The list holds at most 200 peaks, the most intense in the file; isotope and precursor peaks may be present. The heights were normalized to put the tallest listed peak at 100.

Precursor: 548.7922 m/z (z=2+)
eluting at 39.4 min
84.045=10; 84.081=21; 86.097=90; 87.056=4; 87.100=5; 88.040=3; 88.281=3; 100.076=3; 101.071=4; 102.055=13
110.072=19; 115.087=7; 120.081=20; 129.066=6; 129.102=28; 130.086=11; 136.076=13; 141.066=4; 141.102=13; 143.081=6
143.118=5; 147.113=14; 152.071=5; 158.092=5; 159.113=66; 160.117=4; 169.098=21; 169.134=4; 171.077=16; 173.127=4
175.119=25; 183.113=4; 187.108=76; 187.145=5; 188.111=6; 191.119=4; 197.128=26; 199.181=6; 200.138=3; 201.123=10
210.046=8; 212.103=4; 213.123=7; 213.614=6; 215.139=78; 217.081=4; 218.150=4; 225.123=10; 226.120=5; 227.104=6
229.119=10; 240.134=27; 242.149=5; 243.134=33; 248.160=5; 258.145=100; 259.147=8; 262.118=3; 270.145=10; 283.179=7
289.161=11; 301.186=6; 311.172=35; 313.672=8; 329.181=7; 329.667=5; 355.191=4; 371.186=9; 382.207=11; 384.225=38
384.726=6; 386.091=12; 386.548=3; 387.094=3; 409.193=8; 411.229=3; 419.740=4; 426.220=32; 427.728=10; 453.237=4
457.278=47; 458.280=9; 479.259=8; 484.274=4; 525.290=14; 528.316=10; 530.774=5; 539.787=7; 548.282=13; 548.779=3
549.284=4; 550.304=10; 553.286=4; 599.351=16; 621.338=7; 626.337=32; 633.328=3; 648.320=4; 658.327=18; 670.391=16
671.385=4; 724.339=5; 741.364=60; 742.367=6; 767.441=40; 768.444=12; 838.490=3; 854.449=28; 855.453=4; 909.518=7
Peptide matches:
#1 ELIDTVHNR - 0.99
Modified residues: none
Precursor error: +2.3 ppm
Cleavages seen: 8 of 8
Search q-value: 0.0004
Precursor neutral mass: 1095.570 Da
Ion assignments:
84.045 Imm-E-H2O
86.097 Imm-L/I
87.056 Imm-N
87.100 Imm-L/I 13C
88.040 Imm-D
102.055 a1
110.072 Imm-H
158.092 y1-NH3
175.119 y1
215.139 a2
225.123 b2-H2O
243.134 b2
289.161 y2
313.672 y5++
371.186 y6++
409.193 y3-NH3
426.220 y3
427.728 y7++
453.237 b4-H2O
484.274 y8++
525.290 y4
539.787 parent-H2O++
626.337 y5
724.339 y6-NH3
741.364 y6
742.367 y6 13C
854.449 y7
855.453 y7 13C

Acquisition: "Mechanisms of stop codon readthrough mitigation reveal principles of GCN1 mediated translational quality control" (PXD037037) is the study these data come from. Organisms in this study: Caenorhabditis elegans and Homo sapiens. Peptides were produced with trypsin as the protease. Acquisition: HCD on Q Exactive HF.